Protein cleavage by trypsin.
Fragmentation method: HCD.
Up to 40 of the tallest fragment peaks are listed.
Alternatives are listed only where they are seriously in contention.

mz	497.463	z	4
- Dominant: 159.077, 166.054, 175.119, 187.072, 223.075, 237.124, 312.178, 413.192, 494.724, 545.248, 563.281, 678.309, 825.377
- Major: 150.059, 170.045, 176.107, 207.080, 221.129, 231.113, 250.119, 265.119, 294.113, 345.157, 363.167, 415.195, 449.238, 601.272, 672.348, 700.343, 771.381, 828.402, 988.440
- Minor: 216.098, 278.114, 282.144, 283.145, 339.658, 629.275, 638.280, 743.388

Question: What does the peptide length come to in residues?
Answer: Length: 16 residues.

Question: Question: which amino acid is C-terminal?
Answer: R, arginine.

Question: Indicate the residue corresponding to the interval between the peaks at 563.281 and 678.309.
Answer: Delta = 115.028; match: aspartate (D) (residue mass 115.027).

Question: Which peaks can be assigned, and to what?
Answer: 159.077 is GE-CO internal | 175.119 is y1 | 187.072 is GE internal | 216.098 is TN internal | 221.129 is a2 | 231.113 is b2-H2O | 237.124 is TY-CO internal | 250.119 is NY-CO internal | 265.119 is TY internal | 278.114 is NY internal | 282.144 is y4 2+ | 312.178 is y2 | 339.658 is y5 2+ | 345.157 is b3-H2O | 363.167 is b3 | 413.192 is y6 2+ | 449.238 is y3 | 494.724 is y7 2+ | 545.248 is y8 2+ | 563.281 is y4 | 629.275 is y10-H2O 2+ | 638.280 is y10 2+ | 678.309 is y5 | 825.377 is y6 | 988.440 is y7

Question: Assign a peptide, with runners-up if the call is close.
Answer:
1. FTNYGEGETYFDNHHR | 90%

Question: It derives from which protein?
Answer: Zygote arrest protein 1 (zar1, Q7T3T8), residues 36 to 51.

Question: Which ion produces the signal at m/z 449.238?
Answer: m/z 449.238 is identified as y3, representing the last 3 residues (HHR), charge 1+.

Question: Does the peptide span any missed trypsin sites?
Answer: None.

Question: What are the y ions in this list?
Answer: y1, y2, y3, y4, y5, y6, y7, y8 and y10.